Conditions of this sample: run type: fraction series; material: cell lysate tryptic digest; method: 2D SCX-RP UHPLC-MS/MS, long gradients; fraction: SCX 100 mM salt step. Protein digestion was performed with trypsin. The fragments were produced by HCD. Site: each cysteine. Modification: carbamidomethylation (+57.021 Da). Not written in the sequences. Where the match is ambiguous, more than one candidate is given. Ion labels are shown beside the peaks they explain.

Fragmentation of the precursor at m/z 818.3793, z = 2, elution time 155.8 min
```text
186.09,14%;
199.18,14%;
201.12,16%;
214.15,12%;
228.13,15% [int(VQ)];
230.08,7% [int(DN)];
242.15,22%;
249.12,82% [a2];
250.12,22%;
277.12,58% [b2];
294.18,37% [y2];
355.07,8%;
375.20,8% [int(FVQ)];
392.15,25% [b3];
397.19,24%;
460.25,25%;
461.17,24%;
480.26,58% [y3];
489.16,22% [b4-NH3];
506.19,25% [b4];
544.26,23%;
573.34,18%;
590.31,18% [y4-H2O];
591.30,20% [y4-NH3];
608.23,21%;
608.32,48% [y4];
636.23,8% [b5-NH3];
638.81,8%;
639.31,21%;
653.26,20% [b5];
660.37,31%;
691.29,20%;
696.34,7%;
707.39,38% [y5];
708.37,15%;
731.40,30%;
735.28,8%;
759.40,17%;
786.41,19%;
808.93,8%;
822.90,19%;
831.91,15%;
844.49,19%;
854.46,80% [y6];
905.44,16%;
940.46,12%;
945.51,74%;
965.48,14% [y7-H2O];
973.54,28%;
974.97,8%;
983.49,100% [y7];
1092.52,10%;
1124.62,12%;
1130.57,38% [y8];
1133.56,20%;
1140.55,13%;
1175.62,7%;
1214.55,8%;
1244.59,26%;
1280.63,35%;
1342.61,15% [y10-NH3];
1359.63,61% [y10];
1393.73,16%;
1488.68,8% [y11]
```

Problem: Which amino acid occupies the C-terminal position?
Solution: Lysine (K)

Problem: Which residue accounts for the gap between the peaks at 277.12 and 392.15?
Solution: That is a gap of 115.03, so it matches aspartate (D) (residue mass 115.03).

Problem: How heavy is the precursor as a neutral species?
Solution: 1634.744 Da, from (m/z − 1.00728) × 2.

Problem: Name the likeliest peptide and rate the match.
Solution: FQ(+0.98)DNFEFVQWFK 99%

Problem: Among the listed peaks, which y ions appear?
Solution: y2, y3, y4, y5, y6, y7, y8, y10 and y11.

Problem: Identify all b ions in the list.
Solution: b2, b3, b4 and b5.